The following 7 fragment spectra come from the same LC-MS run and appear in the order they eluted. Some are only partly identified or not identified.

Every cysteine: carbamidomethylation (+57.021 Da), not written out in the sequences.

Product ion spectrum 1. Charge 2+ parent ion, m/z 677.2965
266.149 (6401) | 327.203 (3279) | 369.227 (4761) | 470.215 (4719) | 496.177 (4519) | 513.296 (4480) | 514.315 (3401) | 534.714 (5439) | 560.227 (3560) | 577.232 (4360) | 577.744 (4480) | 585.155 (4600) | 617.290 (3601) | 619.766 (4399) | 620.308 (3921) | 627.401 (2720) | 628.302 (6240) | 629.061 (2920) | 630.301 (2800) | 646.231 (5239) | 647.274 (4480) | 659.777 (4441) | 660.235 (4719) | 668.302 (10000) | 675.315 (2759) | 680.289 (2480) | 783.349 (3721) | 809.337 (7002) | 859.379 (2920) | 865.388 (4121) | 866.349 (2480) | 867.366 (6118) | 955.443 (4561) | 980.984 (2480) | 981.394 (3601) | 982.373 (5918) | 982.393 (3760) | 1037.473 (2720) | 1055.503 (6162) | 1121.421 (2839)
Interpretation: SITADGES[Phospho]PPATK (0.99)
PTMs: phosphorylation on S8 | Matched intensity: 26% | Protein match: Voltage-dependent L-type calcium channel subunit alpha-1C (CACNA1C, Q13936) | Position in protein: 808-820
Peak annotations:
266.149 (6401) ? | 327.203 (3279) ? | 369.227 (4761) ? | 470.215 (4719) b5-H2O | 496.177 (4519) ? | 513.296 (4480) y5 | 514.315 (3401) ? | 534.714 (5439) ? | 560.227 (3560) ? | 577.232 (4360) y11 2+ | 577.744 (4480) ? | 585.155 (4600) ? | 617.290 (3601) ? | 619.766 (4399) ? | 620.308 (3921) ? | 627.401 (2720) ? | 628.302 (6240) prec-H3PO4 2+ | 629.061 (2920) ? | 630.301 (2800) ? | 646.231 (5239) ? | 647.274 (4480) ? | 659.777 (4441) ? | 660.235 (4719) ? | 668.302 (10000) ? | 675.315 (2759) ? | 680.289 (2480) y6 | 783.349 (3721) ? | 809.337 (7002) y7 | 859.379 (2920) ? | 865.388 (4121) ? | 866.349 (2480) y8 | 867.366 (6118) ? | 955.443 (4561) ? | 980.984 (2480) ? | 981.394 (3601) y9 | 982.373 (5918) ? | 982.393 (3760) y9 13C | 1037.473 (2720) ? | 1055.503 (6162) y11-H3PO4 | 1121.421 (2839) ?

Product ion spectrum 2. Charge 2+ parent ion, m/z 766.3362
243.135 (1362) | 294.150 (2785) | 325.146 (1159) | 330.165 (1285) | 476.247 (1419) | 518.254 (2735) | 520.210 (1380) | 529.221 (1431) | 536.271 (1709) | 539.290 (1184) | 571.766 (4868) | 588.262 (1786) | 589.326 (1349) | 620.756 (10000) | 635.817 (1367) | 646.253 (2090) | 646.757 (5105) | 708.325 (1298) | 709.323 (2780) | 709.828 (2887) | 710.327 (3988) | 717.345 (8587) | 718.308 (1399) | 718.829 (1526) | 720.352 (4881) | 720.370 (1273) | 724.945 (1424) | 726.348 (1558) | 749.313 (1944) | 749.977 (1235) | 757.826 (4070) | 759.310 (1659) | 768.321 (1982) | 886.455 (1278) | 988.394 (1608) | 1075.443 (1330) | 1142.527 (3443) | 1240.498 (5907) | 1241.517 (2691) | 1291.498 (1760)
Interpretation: YKPES[Phospho]EELTAER (0.90)
PTMs: phosphorylation on S5 | Matched intensity: 44% | Protein match: Protein disulfide-isomerase (P4HB, P07237) | Position in protein: 327-338
Peak annotations:
243.135 (1362) ? | 294.150 (2785) ? | 325.146 (1159) ? | 330.165 (1285) ? | 476.247 (1419) y4 | 518.254 (2735) b4 | 520.210 (1380) b8-NH3 2+ | 529.221 (1431) ? | 536.271 (1709) ? | 539.290 (1184) ? | 571.766 (4868) y10-H3PO4 2+ | 588.262 (1786) ? | 589.326 (1349) y5 | 620.756 (10000) y10 2+ | 635.817 (1367) y11-H3PO4 2+ | 646.253 (2090) ? | 646.757 (5105) ? | 708.325 (1298) ? | 709.323 (2780) ? | 709.828 (2887) ? | 710.327 (3988) ? | 717.345 (8587) prec-H3PO4 2+ | 718.308 (1399) ? | 718.829 (1526) ? | 720.352 (4881) ? | 720.370 (1273) ? | 724.945 (1424) ? | 726.348 (1558) ? | 749.313 (1944) ? | 749.977 (1235) ? | 757.826 (4070) prec-NH3 2+ | 759.310 (1659) ? | 768.321 (1982) ? | 886.455 (1278) ? | 988.394 (1608) ? | 1075.443 (1330) ? | 1142.527 (3443) y10-H3PO4 | 1240.498 (5907) y10 | 1241.517 (2691) ? | 1291.498 (1760) ?

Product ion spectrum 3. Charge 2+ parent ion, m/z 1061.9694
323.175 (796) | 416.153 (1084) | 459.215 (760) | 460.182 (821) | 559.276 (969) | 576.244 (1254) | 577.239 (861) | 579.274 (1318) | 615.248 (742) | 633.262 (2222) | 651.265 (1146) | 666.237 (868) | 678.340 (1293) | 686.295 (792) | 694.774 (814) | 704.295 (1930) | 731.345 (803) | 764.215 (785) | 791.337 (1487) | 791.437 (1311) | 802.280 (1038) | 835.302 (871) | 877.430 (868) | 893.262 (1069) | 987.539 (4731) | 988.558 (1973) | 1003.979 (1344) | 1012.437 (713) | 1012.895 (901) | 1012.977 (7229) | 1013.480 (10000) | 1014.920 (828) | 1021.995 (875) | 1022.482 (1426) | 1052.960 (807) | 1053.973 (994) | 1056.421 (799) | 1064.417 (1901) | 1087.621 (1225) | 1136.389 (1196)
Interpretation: HTGS[Phospho]GEDESGVPVLVTSESR (0.55); alternatively HT[Phospho]GSGEDESGVPVLVTSESR (0.30)
Localization is not certain.
Protein match: Ankyrin-2 (ANK2, Q01484) | Position in protein: 2639-2658
Peak annotations for the first candidate:
323.175 (796) ? | 416.153 (1084) ? | 459.215 (760) ? | 460.182 (821) ? | 559.276 (969) ? | 576.244 (1254) ? | 577.239 (861) ? | 579.274 (1318) y5 | 615.248 (742) ? | 633.262 (2222) ? | 651.265 (1146) ? | 666.237 (868) b7-H3PO4 | 678.340 (1293) y6 | 686.295 (792) ? | 694.774 (814) ? | 704.295 (1930) ? | 731.345 (803) ? | 764.215 (785) b7 | 791.337 (1487) ? | 791.437 (1311) y7 | 802.280 (1038) ? | 835.302 (871) ? | 877.430 (868) ? | 893.262 (1069) b8 | 987.539 (4731) y9 | 988.558 (1973) ? | 1003.979 (1344) ? | 1012.437 (713) ? | 1012.895 (901) ? | 1012.977 (7229) prec-H3PO4 2+ | 1013.480 (10000) prec-H3PO4 2+ 13C | 1014.920 (828) ? | 1021.995 (875) ? | 1022.482 (1426) ? | 1052.960 (807) prec-H2O 2+ | 1053.973 (994) ? | 1056.421 (799) ? | 1064.417 (1901) ? | 1087.621 (1225) ? | 1136.389 (1196) b11

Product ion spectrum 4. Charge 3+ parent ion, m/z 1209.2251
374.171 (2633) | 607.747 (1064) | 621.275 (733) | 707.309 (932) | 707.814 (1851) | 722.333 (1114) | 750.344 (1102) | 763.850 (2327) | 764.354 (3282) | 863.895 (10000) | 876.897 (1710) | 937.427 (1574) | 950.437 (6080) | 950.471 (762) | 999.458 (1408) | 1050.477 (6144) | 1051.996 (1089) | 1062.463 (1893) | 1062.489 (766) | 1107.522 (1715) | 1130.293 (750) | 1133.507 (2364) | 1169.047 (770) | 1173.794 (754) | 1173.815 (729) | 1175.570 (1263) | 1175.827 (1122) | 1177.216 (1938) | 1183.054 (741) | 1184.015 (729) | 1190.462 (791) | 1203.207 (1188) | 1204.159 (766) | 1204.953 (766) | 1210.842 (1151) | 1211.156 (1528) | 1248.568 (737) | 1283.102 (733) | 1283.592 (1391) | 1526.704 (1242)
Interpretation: SLHTAS[Phospho]PSHSTQVLPEFPPAEAQAPDQTDSSGQK (0.40); alternatively S[Phospho]LHTASPSHSTQVLPEFPPAEAQAPDQTDSSGQK (0.25); alternatively SLHTASPSHS[Phospho]TQVLPEFPPAEAQAPDQTDSSGQK (0.10); alternatively SLHTASPS[Phospho]HSTQVLPEFPPAEAQAPDQTDSSGQK (0.10)
Localization is not certain.
Peak annotations for the first candidate:
374.171 (2633) internal PEF | 607.747 (1064) ? | 621.275 (733) y6 | 707.309 (932) b13 2+ | 707.814 (1851) ? | 722.333 (1114) y7 | 750.344 (1102) ? | 763.850 (2327) b14 2+ | 764.354 (3282) b14 2+ 13C | 863.895 (10000) y17 2+ | 876.897 (1710) b16 2+ | 937.427 (1574) y18 2+ | 950.437 (6080) b17 2+ | 950.471 (762) ? | 999.458 (1408) ? | 1050.477 (6144) y20 2+ | 1051.996 (1089) ? | 1062.463 (1893) y10 | 1062.489 (766) ? | 1107.522 (1715) ? | 1130.293 (750) ? | 1133.507 (2364) y11 | 1169.047 (770) ? | 1173.794 (754) ? | 1173.815 (729) ? | 1175.570 (1263) ? | 1175.827 (1122) ? | 1177.216 (1938) ? | 1183.054 (741) b22 2+ | 1184.015 (729) ? | 1190.462 (791) ? | 1203.207 (1188) prec-H2O 3+ | 1204.159 (766) ? | 1204.953 (766) ? | 1210.842 (1151) ? | 1211.156 (1528) ? | 1248.568 (737) ? | 1283.102 (733) ? | 1283.592 (1391) ? | 1526.704 (1242) b14

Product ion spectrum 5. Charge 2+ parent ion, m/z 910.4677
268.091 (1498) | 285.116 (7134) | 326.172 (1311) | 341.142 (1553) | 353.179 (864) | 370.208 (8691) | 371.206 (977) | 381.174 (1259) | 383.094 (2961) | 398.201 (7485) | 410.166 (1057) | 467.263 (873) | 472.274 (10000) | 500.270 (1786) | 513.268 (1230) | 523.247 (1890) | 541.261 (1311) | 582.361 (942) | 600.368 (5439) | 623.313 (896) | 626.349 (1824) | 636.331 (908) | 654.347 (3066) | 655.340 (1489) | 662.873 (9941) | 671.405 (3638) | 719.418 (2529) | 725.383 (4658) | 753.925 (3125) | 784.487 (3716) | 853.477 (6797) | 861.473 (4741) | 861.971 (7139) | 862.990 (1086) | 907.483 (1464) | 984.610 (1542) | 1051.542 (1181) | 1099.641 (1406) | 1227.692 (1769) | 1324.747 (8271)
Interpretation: SQS[Phospho]LPGADSLLAKPIDK (0.95)
PTMs: phosphorylation on S3 | Matched intensity: 68% | Protein match: Transformation/transcription domain-associated protein (TRRAP, Q9Y4A5) | Position in protein: 2075-2091
Peak annotations:
268.091 (1498) ? | 285.116 (7134) b3-H3PO4 | 326.172 (1311) internal PID | 341.142 (1553) internal PGAD | 353.179 (864) ? | 370.208 (8691) ? | 371.206 (977) ? | 381.174 (1259) ? | 383.094 (2961) b3 | 398.201 (7485) b4-H3PO4 | 410.166 (1057) ? | 467.263 (873) ? | 472.274 (10000) y4 | 500.270 (1786) ? | 513.268 (1230) ? | 523.247 (1890) ? | 541.261 (1311) internal PGADSL | 582.361 (942) y5-H2O | 600.368 (5439) y5 | 623.313 (896) b7-H3PO4 | 626.349 (1824) ? | 636.331 (908) ? | 654.347 (3066) ? | 655.340 (1489) ? | 662.873 (9941) y13 2+ | 671.405 (3638) y6 | 719.418 (2529) y14 2+ | 725.383 (4658) ? | 753.925 (3125) y15-H3PO4 2+ | 784.487 (3716) y7 | 853.477 (6797) ? | 861.473 (4741) prec-H3PO4 2+ | 861.971 (7139) prec-H3PO4 2+ 13C | 862.990 (1086) ? | 907.483 (1464) ? | 984.610 (1542) y9 | 1051.542 (1181) b11-H3PO4 | 1099.641 (1406) y10 | 1227.692 (1769) y12 | 1324.747 (8271) y13

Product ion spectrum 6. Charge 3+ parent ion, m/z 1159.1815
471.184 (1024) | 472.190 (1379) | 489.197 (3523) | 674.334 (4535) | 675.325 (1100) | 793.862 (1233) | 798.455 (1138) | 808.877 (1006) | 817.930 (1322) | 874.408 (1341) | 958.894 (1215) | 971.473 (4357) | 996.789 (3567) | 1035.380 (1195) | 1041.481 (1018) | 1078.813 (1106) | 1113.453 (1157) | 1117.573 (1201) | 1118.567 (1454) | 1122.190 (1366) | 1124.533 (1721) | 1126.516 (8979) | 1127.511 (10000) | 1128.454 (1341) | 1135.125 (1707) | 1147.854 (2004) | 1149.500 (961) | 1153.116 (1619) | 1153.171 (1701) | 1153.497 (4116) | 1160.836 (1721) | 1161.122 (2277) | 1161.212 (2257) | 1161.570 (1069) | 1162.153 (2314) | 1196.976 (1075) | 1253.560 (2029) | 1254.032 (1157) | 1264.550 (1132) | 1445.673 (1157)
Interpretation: GSGESAPSDTDAS[Phospho]SEVERPGPGQILPAEPLDDSK (0.20); alternatively GSGESAPSDT[Phospho]DASSEVERPGPGQILPAEPLDDSK (0.15); alternatively GSGESAPS[Phospho]DTDASSEVERPGPGQILPAEPLDDSK (0.15)
Localization is not certain.
Peak annotations for the first candidate:
471.184 (1024) b6-H2O | 472.190 (1379) ? | 489.197 (3523) b6 | 674.334 (4535) y6 | 675.325 (1100) ? | 793.862 (1233) ? | 798.455 (1138) ? | 808.877 (1006) ? | 817.930 (1322) ? | 874.408 (1341) y8 | 958.894 (1215) ? | 971.473 (4357) y9 | 996.789 (3567) ? | 1035.380 (1195) ? | 1041.481 (1018) ? | 1078.813 (1106) ? | 1113.453 (1157) ? | 1117.573 (1201) y21 2+ | 1118.567 (1454) ? | 1122.190 (1366) ? | 1124.533 (1721) ? | 1126.516 (8979) prec-H3PO4 3+ | 1127.511 (10000) ? | 1128.454 (1341) ? | 1135.125 (1707) ? | 1147.854 (2004) ? | 1149.500 (961) ? | 1153.116 (1619) ? | 1153.171 (1701) prec-H2O 3+ | 1153.497 (4116) prec-NH3 3+ | 1160.836 (1721) ? | 1161.122 (2277) ? | 1161.212 (2257) ? | 1161.570 (1069) ? | 1162.153 (2314) ? | 1196.976 (1075) ? | 1253.560 (2029) ? | 1254.032 (1157) ? | 1264.550 (1132) ? | 1445.673 (1157) y27 2+

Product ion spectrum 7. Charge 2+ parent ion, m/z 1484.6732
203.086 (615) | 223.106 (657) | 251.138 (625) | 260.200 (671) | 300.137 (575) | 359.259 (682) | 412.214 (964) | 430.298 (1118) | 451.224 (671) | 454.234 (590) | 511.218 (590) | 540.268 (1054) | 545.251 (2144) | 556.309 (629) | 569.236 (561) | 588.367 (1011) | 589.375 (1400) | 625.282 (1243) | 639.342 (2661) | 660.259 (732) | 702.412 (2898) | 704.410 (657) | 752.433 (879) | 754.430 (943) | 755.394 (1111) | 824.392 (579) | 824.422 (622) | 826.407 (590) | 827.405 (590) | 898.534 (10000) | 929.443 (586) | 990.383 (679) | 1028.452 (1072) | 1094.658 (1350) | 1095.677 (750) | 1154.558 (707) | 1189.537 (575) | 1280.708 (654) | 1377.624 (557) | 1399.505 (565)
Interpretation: TLENSPISSCDTS[Phospho]DTEGPVPVNSAAVLK (0.35); alternatively TLENSPIS[Phospho]SCDTSDTEGPVPVNSAAVLK (0.15); alternatively TLENSPISSCDTSDT[Phospho]EGPVPVNSAAVLK (0.15); alternatively TLENSPISS[Phospho]CDTSDTEGPVPVNSAAVLK (0.10)
Localization is not certain.
Peak annotations for the first candidate:
203.086 (615) ? | 223.106 (657) ? | 251.138 (625) ? | 260.200 (671) y2 | 300.137 (575) ? | 359.259 (682) y3 | 412.214 (964) internal NSPI | 430.298 (1118) y4 | 451.224 (671) ? | 454.234 (590) ? | 511.218 (590) ? | 540.268 (1054) ? | 545.251 (2144) b5 | 556.309 (629) ? | 569.236 (561) ? | 588.367 (1011) y6 | 589.375 (1400) ? | 625.282 (1243) b6-NH3 | 639.342 (2661) ? | 660.259 (732) internal PISSCD | 702.412 (2898) y7 | 704.410 (657) ? | 752.433 (879) ? | 754.430 (943) ? | 755.394 (1111) b7 | 824.392 (579) ? | 824.422 (622) b8-H2O | 826.407 (590) ? | 827.405 (590) ? | 898.534 (10000) y9 | 929.443 (586) b9 | 990.383 (679) ? | 1028.452 (1072) ? | 1094.658 (1350) y11 | 1095.677 (750) ? | 1154.558 (707) ? | 1189.537 (575) ? | 1280.708 (654) y13 | 1377.624 (557) y26 2+ | 1399.505 (565) ?

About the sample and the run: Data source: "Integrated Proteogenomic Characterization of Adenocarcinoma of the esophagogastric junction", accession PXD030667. The sample analysed here came from Homo sapiens. Digestion protease: trypsin. The measurements were made on autoflex.